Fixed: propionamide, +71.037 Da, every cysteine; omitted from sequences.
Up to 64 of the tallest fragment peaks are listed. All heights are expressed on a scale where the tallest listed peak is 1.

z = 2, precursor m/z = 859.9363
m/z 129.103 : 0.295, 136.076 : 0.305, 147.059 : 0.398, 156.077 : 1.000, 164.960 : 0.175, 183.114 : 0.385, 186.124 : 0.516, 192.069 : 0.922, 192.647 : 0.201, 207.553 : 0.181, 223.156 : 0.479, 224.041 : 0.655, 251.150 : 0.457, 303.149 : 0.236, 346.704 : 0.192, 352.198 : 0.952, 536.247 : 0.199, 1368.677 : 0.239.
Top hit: HIIVACEGNPYVPVH
Confidence in the match: tentative
Observed mass: 1717.858 Da
Annotated peaks:
m/z 129.103 : 0.295 = unknown, 136.076 : 0.305 = immonium Y, 147.059 : 0.398 = unknown, 156.077 : 1.000 = y1, 164.960 : 0.175 = unknown, 183.114 : 0.385 = unknown, 186.124 : 0.516 = unknown, 192.069 : 0.922 = unknown, 192.647 : 0.201 = unknown, 207.553 : 0.181 = unknown, 223.156 : 0.479 = a2, 224.041 : 0.655 = unknown, 251.150 : 0.457 = b2, 303.149 : 0.236 = unknown, 346.704 : 0.192 = unknown, 352.198 : 0.952 = y3, 536.247 : 0.199 = unknown, 1368.677 : 0.239 = unknown.

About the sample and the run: The biological material was derived from Mus musculus. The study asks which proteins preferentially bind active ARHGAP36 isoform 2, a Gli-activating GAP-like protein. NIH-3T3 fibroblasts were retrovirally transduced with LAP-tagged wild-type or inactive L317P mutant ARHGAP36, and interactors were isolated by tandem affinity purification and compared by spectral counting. The sample: strain: NIH-3T3; material: fibroblast cells; treatment: retroviral transduction of ARHGAP36-LAP; time: 24 hours after transduction; medium: DMEM with 10% calf serum; extract: LAP tandem affinity purification (anti-GFP and S-protein beads), on-bead digest. Protease for the digest: trypsin.